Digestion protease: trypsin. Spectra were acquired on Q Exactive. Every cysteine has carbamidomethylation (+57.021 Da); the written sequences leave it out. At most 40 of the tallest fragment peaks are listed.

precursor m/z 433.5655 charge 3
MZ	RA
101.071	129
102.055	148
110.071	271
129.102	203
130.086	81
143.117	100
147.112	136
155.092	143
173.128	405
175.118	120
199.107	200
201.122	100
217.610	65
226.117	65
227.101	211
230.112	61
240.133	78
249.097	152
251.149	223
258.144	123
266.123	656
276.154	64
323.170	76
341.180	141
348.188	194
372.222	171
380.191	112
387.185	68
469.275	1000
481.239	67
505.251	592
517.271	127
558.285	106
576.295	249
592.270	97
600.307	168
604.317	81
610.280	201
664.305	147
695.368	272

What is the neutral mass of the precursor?
By the relation M = (m/z − 1.00728) × 3, M is 1297.675 Da.

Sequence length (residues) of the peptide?
Peptide length = 12 residues.

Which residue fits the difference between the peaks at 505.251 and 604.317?
They sit 99.066 apart, and that matches valine (V) (residue mass 99.068).

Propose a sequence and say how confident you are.
HQPAAVPEPPQK
Certainty: very high

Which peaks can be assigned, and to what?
{"y4": 469.275, "b2": 266.123, "b5": 505.251, "y6": 695.368, "imm H": 110.071, "internal-PE": 227.101, "y1-18": 129.102, "internal-PE-28": 199.107, "y6^2+": 348.188, "y3": 372.222, "b2-17": 249.097, "imm E": 102.055, "y1": 147.112, "imm Q": 101.071, "y2-17": 258.144, "y1-17": 130.086, "b6": 604.317, "internal-PAA": 240.133, "internal-PPQ": 323.170, "internal-QP": 226.117, "b4^2+": 217.610}
Probable second peptide in the scan: LHETEIATQEK/3 at m/z 433.56, with b2 251.149, y2 276.154, b3 380.191, b4 481.239, y5 576.295, b5 610.280